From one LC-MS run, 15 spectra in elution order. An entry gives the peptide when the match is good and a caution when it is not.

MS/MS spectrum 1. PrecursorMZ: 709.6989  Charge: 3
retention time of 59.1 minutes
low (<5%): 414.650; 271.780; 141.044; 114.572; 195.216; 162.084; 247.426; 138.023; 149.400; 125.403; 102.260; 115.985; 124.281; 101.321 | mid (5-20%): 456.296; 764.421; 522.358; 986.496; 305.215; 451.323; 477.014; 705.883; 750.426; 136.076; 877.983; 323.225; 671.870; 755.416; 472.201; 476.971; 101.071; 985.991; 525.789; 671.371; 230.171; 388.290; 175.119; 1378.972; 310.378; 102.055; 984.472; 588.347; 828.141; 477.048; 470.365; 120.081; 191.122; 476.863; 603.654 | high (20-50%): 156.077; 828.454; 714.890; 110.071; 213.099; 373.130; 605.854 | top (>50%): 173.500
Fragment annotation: 101.071 is Imm-Q, 110.071 is Imm-H, 156.077 is y1, 213.099 is y2, 305.215 is intact tag, 373.130 is y3, 456.296 is b3++, 472.201 is y4, 605.854 is b6++, 671.371 is b7++, 671.870 is b7++ iso1, 705.883 is b8-H2O++, 714.890 is b8++, 755.416 is b9-H2O++, 764.421 is b9++, 828.454 is b10++, 877.983 is b11++, 986.496 is b13++
Best hit: [TMTpro]-SSK[TMTpro]PSDMSVQVC[Carbamidomethyl]GH, 0.99
Modified residues: a TMTpro tag on the N-terminus, a TMTpro tag on K3 and carbamidomethylation on C12; Error: +0.1 ppm; Bonds covered: 9 of 13; Protein: DnaJ heat shock protein family (Hsp40) member C13 (Dnajc13, D4AFX7); Location: 1468-1481; Peptide ends: one end was not made by the enzyme; Order not fixed by the main ion series: S1-K3, P4-D6

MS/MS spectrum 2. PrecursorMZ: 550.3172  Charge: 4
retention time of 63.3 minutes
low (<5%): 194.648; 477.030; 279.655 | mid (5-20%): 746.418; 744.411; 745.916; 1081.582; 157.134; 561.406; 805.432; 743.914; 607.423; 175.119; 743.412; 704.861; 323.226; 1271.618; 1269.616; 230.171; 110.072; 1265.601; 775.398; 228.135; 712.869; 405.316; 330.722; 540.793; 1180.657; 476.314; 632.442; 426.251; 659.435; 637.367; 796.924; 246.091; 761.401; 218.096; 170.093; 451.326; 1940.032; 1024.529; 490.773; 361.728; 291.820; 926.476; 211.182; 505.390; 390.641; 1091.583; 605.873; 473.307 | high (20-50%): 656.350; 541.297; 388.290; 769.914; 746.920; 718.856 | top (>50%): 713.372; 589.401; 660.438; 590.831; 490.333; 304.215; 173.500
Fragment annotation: 175.119 is y1, 218.096 is int. NM-CO, 228.135 is int. IN, 246.091 is int. NM, 304.215 is y2++, 330.722 is b4++, 361.728 is y3++, 405.316 is a1, 426.251 is y4++, 473.307 is b2-NH3, 490.333 is b2, 490.773 is y5++, 541.297 is y6++, 561.406 is a3, 589.401 is b3, 590.831 is y7++, 607.423 is y2, 632.442 is a4, 656.350 is y8++, 660.438 is b4, 704.861 is y9-NH3++, 713.372 is y9++, 761.401 is y10-NH3++, 769.914 is y10++, 796.924 is y11-NH3++, 805.432 is y11++, 1081.582 is y6, 1180.657 is y7
Best hit: K[TMTpro]GVAINMVTEEDK[TMTpro]R, 0.99
Modified residues: a TMTpro tag on K1 and a TMTpro tag on K13; Error: +0.5 ppm; Bonds covered: 12 of 13; Protein: Eukaryotic initiation factor 4A-I (Eif4a1, P60843); Location: 369-382; Order not fixed by the main ion series: K1-G2

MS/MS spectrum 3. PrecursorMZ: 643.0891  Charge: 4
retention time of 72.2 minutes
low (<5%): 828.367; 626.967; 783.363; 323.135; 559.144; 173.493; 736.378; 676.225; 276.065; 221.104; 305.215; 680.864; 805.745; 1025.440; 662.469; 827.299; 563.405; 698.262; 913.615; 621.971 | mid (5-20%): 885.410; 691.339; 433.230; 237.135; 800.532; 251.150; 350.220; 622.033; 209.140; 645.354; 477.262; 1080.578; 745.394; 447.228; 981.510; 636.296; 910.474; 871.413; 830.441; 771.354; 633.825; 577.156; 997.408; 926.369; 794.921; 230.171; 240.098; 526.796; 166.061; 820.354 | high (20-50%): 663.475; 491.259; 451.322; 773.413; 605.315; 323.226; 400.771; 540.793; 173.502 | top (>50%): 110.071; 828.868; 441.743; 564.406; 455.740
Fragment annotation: 110.071 is Imm-H, 209.140 is int. HV-CO, 237.135 is int. HV, 251.150 is int. IH, 276.065 is int. DC[Carbamidomethyl], 305.215 is y5+++, 350.220 is int. IHV, 400.771 is y4++, 447.228 is b5-NH3++, 451.322 is y1, 455.740 is b5++, 491.259 is b6++, 540.793 is b7++, 564.406 is y2, 605.315 is b8++, 633.825 is b9++, 636.296 is b14+++, 645.354 is b3, 663.475 is y3, 680.864 is y9++, 691.339 is b10++, 736.378 is y10-H2O++, 745.394 is y10++, 771.354 is b11++, 773.413 is b4, 794.921 is y11++, 800.532 is y4, 820.354 is b12-NH3++, 828.868 is b12++, 830.441 is y12++, 885.410 is b13++, 910.474 is b5, 913.615 is y5, 981.510 is b6, 1080.578 is b7
Best hit: [TMTpro]-Q[Ammonia-loss]QTQHAVEGDC[Carbamidomethyl]DIHVLK[TMTpro], 0.30 or [TMTpro]-QQ[Ammonia-loss]TQHAVEGDC[Carbamidomethyl]DIHVLK[TMTpro], 0.30 or [TMTpro]-QQTQ[Ammonia-loss]HAVEGDC[Carbamidomethyl]DIHVLK[TMTpro], 0.10 or other, 0.30
Same sequence; the site is what is uncertain.

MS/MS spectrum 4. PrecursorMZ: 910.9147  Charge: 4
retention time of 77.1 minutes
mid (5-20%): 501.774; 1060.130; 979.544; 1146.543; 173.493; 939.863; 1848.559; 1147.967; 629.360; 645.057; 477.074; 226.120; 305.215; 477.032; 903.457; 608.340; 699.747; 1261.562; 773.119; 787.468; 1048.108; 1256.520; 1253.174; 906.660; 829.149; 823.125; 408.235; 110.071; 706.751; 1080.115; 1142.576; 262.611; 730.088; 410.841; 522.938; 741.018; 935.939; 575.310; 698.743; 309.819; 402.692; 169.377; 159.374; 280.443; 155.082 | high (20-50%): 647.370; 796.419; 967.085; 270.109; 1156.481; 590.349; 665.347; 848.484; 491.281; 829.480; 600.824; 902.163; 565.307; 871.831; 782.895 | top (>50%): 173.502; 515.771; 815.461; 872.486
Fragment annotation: 110.071 is Imm-H, 305.215 is intact tag, 515.771 is b7++, 565.307 is b8++, 575.310 is y5, 600.824 is b9++, 608.340 is b3, 665.347 is b10++, 796.419 is b5, 903.457 is y9, 906.660 is precursor-NH3++++, 935.939 is b15++, 1146.543 is y11, 1147.967 is y21-NH3++, 1156.481 is y21++, 1256.520 is y23++, 1261.562 is y12
Best hit: [TMTpro]-TAMSTPHVAEPAEN[Deamidated]EHDEQDENGAEASAELR, 0.75 or [TMTpro]-TAMSTPHVAEPAENEHDEQ[Deamidated]DENGAEASAELR, 0.05 or other, 0.20
Same sequence; the site is what is uncertain.

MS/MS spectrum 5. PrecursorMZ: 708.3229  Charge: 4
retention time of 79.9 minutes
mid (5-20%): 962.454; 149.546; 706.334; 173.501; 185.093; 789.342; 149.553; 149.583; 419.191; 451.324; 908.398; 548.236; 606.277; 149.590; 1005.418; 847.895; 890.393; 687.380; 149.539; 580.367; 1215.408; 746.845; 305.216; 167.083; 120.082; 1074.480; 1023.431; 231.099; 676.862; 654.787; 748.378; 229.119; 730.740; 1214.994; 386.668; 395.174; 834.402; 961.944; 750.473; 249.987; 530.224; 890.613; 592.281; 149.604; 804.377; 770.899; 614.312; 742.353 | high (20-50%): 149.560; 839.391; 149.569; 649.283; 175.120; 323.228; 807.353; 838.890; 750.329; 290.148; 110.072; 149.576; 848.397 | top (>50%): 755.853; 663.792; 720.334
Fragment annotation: 110.072 is Imm-H, 120.082 is Imm-F, 167.083 is int. PS-H2O, 175.120 is y1, 185.093 is int. PS, 229.119 is int. DL, 231.099 is int. TE, 290.148 is y2, 305.216 is intact tag, 395.174 is y7-H2O++, 419.191 is y3, 530.224 is y4-H2O, 548.236 is y4, 606.277 is b8++, 649.283 is y5, 654.787 is b9-H2O++, 663.792 is b9++, 720.334 is b10++, 746.845 is b11-H2O++, 750.329 is y6, 755.853 is b11++, 789.342 is y7-H2O, 804.377 is b12++, 807.353 is y7, 838.890 is b13-H2O++, 839.391 is b13-H2O++ iso1, 847.895 is b13++, 848.397 is b13++ iso1, 890.393 is y8-H2O, 908.398 is y8, 961.944 is b15++, 1005.418 is y9-H2O, 1023.431 is y9, 1074.480 is b7
Best hit: [TMTpro]-DN[Ammonia-loss]GEFSHHDLAPSLDTGTTEEDR, 0.65 or other, 0.35

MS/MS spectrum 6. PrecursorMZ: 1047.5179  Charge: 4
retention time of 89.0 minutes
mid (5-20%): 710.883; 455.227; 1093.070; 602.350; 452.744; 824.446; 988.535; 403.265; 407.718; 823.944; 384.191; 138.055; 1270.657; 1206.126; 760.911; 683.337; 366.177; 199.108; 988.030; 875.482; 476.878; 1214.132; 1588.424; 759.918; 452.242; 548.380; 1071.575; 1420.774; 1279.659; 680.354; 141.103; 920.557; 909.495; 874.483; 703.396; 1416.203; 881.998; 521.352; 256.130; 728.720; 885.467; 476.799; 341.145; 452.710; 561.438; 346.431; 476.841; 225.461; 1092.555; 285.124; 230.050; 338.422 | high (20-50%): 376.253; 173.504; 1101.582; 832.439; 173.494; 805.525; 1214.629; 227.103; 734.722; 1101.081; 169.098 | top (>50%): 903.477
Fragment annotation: 141.103 is int. AP-CO, 169.098 is int. AP, 199.108 is int. PE-CO, 227.103 is int. PE, 256.130 is int. PAS, 376.253 is b1, 384.191 is int. PASQ, 403.265 is y4++, 455.227 is int. PASQA, 548.380 is y2, 602.350 is b3, 703.396 is b4, 734.722 is y17+++, 759.918 is y10++, 805.525 is y4, 824.446 is y11++, 832.439 is b5, 875.482 is a6, 885.467 is b6-H2O, 903.477 is b6, 909.495 is y13++, 920.557 is y5, 988.535 is y15++, 1071.575 is b8, 1092.555 is y17-H2O++, 1093.070 is y17-NH3++, 1101.582 is y17++, 1206.126 is y19-NH3++, 1214.629 is y19++, 1270.657 is y20-NH3++
Best hit: [TMTpro]-APETEAPASQAGTDEPEPEGTAVQ[Deamidated]VQENQDTRPK[TMTpro], 0.30 or [TMTpro]-APETEAPASQAGTDEPEPEGTAVQVQENQ[Deamidated]DTRPK[TMTpro], 0.25 or [TMTpro]-APETEAPASQAGTDEPEPEGTAVQVQEN[Deamidated]QDTRPK[TMTpro], 0.20 or [TMTpro]-APETEAPASQAGTDEPEPEGTAVQVQ[Deamidated]ENQDTRPK[TMTpro], 0.15
Same sequence; the site is what is uncertain.
Protein: Melanoma-associated antigen D1 (Maged2, Q9ER67); Location: 138-171

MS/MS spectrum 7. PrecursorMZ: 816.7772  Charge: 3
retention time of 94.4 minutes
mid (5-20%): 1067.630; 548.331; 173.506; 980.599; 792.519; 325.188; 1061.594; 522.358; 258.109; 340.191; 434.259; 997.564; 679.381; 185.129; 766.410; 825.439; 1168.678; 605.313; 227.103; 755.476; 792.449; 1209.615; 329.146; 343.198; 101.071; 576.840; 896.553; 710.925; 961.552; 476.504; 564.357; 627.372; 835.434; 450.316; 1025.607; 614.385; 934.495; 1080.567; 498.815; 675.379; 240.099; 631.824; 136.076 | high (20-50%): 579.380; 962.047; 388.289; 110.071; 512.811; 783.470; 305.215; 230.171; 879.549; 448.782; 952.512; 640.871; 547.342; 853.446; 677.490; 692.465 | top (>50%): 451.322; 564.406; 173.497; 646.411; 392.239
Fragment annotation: 101.071 is Imm-Q, 305.215 is intact tag, 329.146 is int. QEA, 340.191 is b3++, 451.322 is y1, 564.357 is b2, 564.406 is y2, 605.313 is b8++, 631.824 is b9-H2O++, 677.490 is y3, 679.381 is b3, 766.410 is b4, 792.519 is y4, 835.434 is b5-H2O, 853.446 is b5, 879.549 is y5, 934.495 is b6-H2O, 952.512 is b6, 980.599 is y6, 1067.630 is y7, 1080.567 is b7, 1168.678 is y8, 1209.615 is b8
Best hit: MK[TMTpro]DSSVQEATSTSDILK[TMTpro], 0.99
Modified residues: a TMTpro tag on K2 and a TMTpro tag on K17; Error: +0.9 ppm; Bonds covered: 15 of 16; Protein: Serine/arginine repetitive matrix protein 1 (Srrm1, Q52KI8); Location: 230-246; Order not fixed by the main ion series: M1-K2

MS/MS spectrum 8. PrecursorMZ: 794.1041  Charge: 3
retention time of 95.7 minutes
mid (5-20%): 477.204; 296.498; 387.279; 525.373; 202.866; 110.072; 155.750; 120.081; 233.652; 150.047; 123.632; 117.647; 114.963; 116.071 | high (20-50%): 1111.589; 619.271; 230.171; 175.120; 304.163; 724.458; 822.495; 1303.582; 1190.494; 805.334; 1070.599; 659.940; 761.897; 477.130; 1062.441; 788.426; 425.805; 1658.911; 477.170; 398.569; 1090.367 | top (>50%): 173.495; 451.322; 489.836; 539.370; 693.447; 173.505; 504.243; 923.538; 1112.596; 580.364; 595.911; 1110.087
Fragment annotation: 175.120 is y1, 304.163 is y2, 425.805 is b2++, 489.836 is b3++, 504.243 is y4, 539.370 is b4++, 595.911 is b5++, 619.271 is y5, 659.940 is b6++, 724.458 is b7++, 788.426 is precursor-NH3+++, 805.334 is y7, 1062.441 is y9, 1190.494 is y10, 1303.582 is y11
Best hit: [TMTpro]-K[TMTpro]IQVLQQ[Deamidated]QADDAEER, 0.85 or [TMTpro]-K[TMTpro]IQVLQQQ[Deamidated]ADDAEER, 0.10
Same sequence; the site is what is uncertain.
Modified residues: a TMTpro tag on the N-terminus, a TMTpro tag on K1 and deamidation on Q7; Error: +0.6 ppm; Bonds covered: 11 of 14; Order not fixed by the main ion series: K1-I2, A9-D10, A12-E13

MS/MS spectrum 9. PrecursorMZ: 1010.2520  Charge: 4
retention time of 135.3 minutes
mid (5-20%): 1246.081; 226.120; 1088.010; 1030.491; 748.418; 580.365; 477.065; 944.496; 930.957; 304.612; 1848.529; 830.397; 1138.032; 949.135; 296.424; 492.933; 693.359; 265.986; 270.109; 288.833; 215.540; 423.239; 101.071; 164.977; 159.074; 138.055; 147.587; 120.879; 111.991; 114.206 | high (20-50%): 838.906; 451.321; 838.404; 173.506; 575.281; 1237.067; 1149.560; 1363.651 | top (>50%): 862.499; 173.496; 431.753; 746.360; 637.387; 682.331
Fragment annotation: 101.071 is Imm-Q, 226.120 is int. QP, 423.239 is y5-NH3++, 431.753 is y5++, 451.321 is y1, 575.281 is b7++, 580.365 is y2, 637.387 is y3, 682.331 is b9++, 746.360 is b10++, 748.418 is y4-NH3, 838.404 is b12++, 838.906 is b12++ iso1, 862.499 is y5, 1030.491 is b16++, 1088.010 is b17++, 1149.560 is b7, 1237.067 is b20-H2O++, 1246.081 is b20++, 1363.651 is b9
Best hit: [TMTpro]-REESPMDVDQPSPSAQ[Deamidated]DTQSIVISDGTPQGEK[TMTpro], 0.65 or [TMTpro]-REESPMDVDQPSPSAQDTQSIVISDGTPQGEK[TMTpro] with an M+1 precursor, 0.15 or other, 0.20
A deamidated peptide is hard to tell from a heavier isotope of the unmodified one.

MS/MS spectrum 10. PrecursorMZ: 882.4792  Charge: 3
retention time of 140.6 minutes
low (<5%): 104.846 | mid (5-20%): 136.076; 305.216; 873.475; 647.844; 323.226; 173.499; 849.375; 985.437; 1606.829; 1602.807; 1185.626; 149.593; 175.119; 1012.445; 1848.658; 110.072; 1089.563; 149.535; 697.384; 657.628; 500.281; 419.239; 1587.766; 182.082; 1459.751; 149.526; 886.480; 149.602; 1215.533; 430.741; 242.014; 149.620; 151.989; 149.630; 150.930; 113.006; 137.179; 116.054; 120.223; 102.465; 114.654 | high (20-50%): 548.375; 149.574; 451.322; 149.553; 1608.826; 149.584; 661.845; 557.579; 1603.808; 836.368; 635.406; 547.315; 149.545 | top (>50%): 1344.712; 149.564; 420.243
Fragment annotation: 110.072 is Imm-H, 305.216 is intact tag, 451.322 is y1, 547.315 is b2, 548.375 is y2, 635.406 is y3, 661.845 is b9++, 886.480 is b5, 1185.626 is b8
Best hit: [TMTpro]-QNPQNIGEHVLTC[Carbamidomethyl]TLSPK[TMTpro] with an M+1 precursor, 0.85 or other, 0.15
Modified residues: a TMTpro tag on the N-terminus, carbamidomethylation on C13 and a TMTpro tag on K18; Bonds covered: 7 of 17; Order not fixed by the main ion series: Q1-N2, P3-N5, I6-E8, V10-L15

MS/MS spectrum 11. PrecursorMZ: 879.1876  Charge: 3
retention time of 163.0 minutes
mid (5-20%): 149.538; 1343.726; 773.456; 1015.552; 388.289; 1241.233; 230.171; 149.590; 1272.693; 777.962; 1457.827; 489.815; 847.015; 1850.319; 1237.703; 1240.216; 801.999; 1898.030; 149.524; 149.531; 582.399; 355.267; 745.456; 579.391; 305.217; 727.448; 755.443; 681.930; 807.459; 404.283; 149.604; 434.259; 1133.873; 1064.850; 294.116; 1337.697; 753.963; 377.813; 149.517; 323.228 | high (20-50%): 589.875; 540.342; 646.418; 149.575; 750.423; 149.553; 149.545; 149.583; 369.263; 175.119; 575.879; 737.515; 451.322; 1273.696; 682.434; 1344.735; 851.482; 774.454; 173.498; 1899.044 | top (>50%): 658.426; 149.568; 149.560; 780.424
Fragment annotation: 175.119 is y1, 305.217 is intact tag, 369.263 is b1++, 489.815 is b4++, 540.342 is b5++, 589.875 is b6++, 646.418 is b7++, 658.426 is y6, 681.930 is b8++, 682.434 is b8++ iso1, 737.515 is b1, 745.456 is b10-NH3++, 753.963 is b10++, 755.443 is y7-H2O, 773.456 is y7, 774.454 is y7 iso1, 801.999 is b11-NH3++, 1015.552 is y9, 1272.693 is y12, 1273.696 is y12 iso1, 1343.726 is y13, 1344.735 is y13 iso1, 1898.030 is y19, 1899.044 is y19 iso1
Best hit: [TMTpro]-K[TMTpro]PGSTVIAGSINQN[Deamidated]GSLLIR with an M+1 precursor, 0.80 or other, 0.20

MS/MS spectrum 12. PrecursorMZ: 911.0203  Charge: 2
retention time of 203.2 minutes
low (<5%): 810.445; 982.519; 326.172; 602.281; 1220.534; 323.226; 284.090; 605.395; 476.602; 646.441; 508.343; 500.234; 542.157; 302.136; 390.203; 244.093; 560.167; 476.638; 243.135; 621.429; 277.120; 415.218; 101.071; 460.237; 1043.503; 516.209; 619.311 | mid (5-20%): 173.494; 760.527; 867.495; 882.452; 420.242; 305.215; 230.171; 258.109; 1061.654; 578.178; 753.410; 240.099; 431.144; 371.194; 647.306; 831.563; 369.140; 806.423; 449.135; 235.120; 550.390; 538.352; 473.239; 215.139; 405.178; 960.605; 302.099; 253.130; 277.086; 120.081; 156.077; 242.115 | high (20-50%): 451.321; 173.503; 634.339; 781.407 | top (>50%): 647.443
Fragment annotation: 101.071 is Imm-Q, 120.081 is Imm-F, 215.139 is a2, 243.135 is b2, 302.136 is int. TEA, 305.215 is intact tag, 371.194 is b3, 390.203 is int. EFL, 405.178 is int. QEF, 415.218 is int. LTEA, 451.321 is y1, 500.234 is b4, 550.390 is y2, 619.311 is a5, 647.306 is b5, 647.443 is y3, 760.527 is y4, 831.563 is y5, 960.605 is y6, 1043.503 is b9-H2O, 1061.654 is y7
Best hit: IEQEFLTEALPVK[TMTpro], 0.99
Modified residues: a TMTpro tag on K13; Error: +0.2 ppm; Bonds covered: 11 of 12; Protein: Ribonucleoside-diphosphate reductase subunit M2 (Rrm2, P11157); Location: 300-312; Order not fixed by the main ion series: I1-E2

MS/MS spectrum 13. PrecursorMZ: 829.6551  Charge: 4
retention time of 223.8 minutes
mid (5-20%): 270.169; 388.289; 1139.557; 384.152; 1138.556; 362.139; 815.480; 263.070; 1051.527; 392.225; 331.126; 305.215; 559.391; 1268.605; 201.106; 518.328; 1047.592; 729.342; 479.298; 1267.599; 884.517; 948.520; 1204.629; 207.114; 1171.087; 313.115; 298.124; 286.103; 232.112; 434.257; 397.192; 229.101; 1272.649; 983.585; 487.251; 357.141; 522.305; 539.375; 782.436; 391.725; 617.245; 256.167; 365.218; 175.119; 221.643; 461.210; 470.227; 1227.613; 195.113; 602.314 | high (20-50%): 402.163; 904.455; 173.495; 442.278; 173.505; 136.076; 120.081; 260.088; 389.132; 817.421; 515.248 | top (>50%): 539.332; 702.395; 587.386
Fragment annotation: 120.081 is Imm-F, 136.076 is Imm-Y, 175.119 is y1, 195.113 is int. PP, 201.106 is int. PM-CO, 221.643 is y4++, 229.101 is int. PM, 256.167 is int. AAI, 260.088 is b3, 263.070 is int. DM[Oxidation], 270.169 is y5++, 305.215 is intact tag, 313.115 is b4-H2O, 331.126 is b4, 362.139 is int. VDM[Oxidation], 365.218 is int. PPLG, 384.152 is b5-H2O, 389.132 is int. PMC[Carbamidomethyl], 402.163 is b5, 442.278 is y4, 461.210 is int. VDM[Oxidation]V, 487.251 is a6, 515.248 is b6, 522.305 is y5-NH3, 539.332 is y5, 587.386 is int. PGK[TMTpro], 617.245 is int. PMC[Carbamidomethyl]VE, 702.395 is y6, 729.342 is b8, 815.480 is int. PGK[TMTpro]PM, 817.421 is y7, 904.455 is y8, 1051.527 is y9, 1138.556 is y10, 1139.557 is y10 iso1, 1171.087 is y18++, 1267.599 is y11, 1268.605 is y11 iso1
Best hit: SGDAAIVDM[Oxidation]VPGK[TMTpro]PMC[Carbamidomethyl]VESFSDYPPLGR, 0.80 or SGDAAIVDMVPGK[TMTpro]PM[Oxidation]C[Carbamidomethyl]VESFSDYPPLGR, 0.10 or SGDAAIVDMVP[Oxidation]GK[TMTpro]PMC[Carbamidomethyl]VESFSDYPPLGR, 0.05
Same sequence; the site is what is uncertain.
Protein: Elongation factor 1-alpha 1 (Eef1a1, P10126); Location: 396-423

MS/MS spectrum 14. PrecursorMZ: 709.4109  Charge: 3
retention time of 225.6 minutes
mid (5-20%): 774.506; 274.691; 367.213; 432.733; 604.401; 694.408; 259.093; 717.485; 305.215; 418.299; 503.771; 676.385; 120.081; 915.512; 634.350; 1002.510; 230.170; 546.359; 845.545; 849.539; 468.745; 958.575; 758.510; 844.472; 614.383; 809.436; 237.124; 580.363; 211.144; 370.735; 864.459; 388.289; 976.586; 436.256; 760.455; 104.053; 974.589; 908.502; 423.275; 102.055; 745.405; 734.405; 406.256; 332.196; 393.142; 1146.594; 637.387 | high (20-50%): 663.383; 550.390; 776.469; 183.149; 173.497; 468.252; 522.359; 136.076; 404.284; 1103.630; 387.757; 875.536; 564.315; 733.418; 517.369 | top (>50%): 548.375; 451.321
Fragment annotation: 104.053 is Imm-M, 305.215 is intact tag, 451.321 is y1, 550.390 is y2, 634.350 is b3, 733.418 is b4, 849.539 is y5, 864.459 is b5, 1146.594 is b9-H2O
Best hit: [TMTpro]-SQNVMAAASIAN[Deamidated]IVK[TMTpro], 0.80 or other, 0.20

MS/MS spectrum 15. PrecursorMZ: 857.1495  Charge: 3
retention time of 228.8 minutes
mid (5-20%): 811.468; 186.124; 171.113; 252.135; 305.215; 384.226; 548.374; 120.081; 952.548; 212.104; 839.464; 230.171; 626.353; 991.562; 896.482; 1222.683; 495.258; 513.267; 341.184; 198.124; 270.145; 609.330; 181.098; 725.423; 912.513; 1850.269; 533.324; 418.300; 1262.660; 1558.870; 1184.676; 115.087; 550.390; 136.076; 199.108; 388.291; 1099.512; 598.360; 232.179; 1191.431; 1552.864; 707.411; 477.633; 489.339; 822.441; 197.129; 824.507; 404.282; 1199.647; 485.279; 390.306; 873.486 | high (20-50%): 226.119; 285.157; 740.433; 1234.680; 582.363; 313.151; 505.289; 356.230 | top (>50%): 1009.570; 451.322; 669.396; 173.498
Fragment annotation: 171.113 is b2, 181.098 is int. PT-H2O, 197.129 is int. VP, 198.124 is int. PQ-CO, 199.108 is int. PT, 212.104 is int. PN, 226.119 is int. PQ, 252.135 is int. PTA-H2O, 270.145 is int. PTA, 285.157 is b3, 305.215 is intact tag, 313.151 is int. PNT, 341.184 is int. PTAA, 356.230 is a4, 384.226 is b4, 451.322 is y1, 495.258 is int. PQPTA, 505.289 is y7++, 513.267 is int. PNTSL, 582.363 is y2, 609.330 is y9-NH3++, 626.353 is int. PNTSLL, 669.396 is y3, 740.433 is y4, 811.468 is y5, 896.482 is b9, 912.513 is y6, 991.562 is b10-H2O, 1009.570 is b10, 1222.683 is b12, 1234.680 is y9
Best hit: VANVPNTSLLVNIPQPTAASMK[TMTpro], 0.99
Modified residues: a TMTpro tag on K22; Error: -0.1 ppm; Bonds covered: 14 of 21; Protein: Transcriptional repressor p66 alpha (Gatad2a, Q8CHY6); Location: 289-310; Order not fixed by the main ion series: V1-A2, P5-L9, V11-N12, P14-Q15

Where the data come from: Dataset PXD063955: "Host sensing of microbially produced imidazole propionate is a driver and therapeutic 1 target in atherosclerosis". Sample from Mus musculus. Protease used: trypsin. The mass spectrometer used was Orbitrap Fusion, with HCD as the fragmentation method.